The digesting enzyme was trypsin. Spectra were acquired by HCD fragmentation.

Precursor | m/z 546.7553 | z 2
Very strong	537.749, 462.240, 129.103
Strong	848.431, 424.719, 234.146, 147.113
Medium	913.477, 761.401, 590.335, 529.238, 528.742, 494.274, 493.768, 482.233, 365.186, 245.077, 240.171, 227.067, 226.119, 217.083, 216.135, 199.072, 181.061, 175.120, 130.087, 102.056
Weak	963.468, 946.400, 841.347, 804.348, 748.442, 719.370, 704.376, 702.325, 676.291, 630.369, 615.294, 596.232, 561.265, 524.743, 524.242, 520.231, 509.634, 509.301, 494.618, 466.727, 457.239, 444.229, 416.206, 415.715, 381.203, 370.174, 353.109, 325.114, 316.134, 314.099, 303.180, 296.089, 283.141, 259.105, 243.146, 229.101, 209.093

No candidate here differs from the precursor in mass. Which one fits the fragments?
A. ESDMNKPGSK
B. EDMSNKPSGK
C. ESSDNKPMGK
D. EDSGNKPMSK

Final answer: D, EDSGNKPMSK.

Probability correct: 0.99
Peak labels: 102.056 = a1; 129.103 = y1-H2O; 130.087 = y1-NH3; 147.113 = y1; 216.135 = y2-H2O; 217.083 = a2; 227.067 = b2-H2O; 229.101 = int(PM); 234.146 = y2; 243.146 = int(NK); 245.077 = b2; 259.105 = int(SGN); 314.099 = b3-H2O; 316.134 = int(PMS); 365.186 = y3; 381.203 = y7(2+); 415.715 = y8-H2O(2+); 416.206 = y8-NH3(2+); 424.719 = y8(2+); 444.229 = y4-H2O; 462.240 = y4; 482.233 = y9(2+); 537.749 = parent-H2O(2+); 590.335 = y5; 704.376 = y6; 761.401 = y7; 841.347 = b8-H2O; 848.431 = y8; 946.400 = b9; 963.468 = y9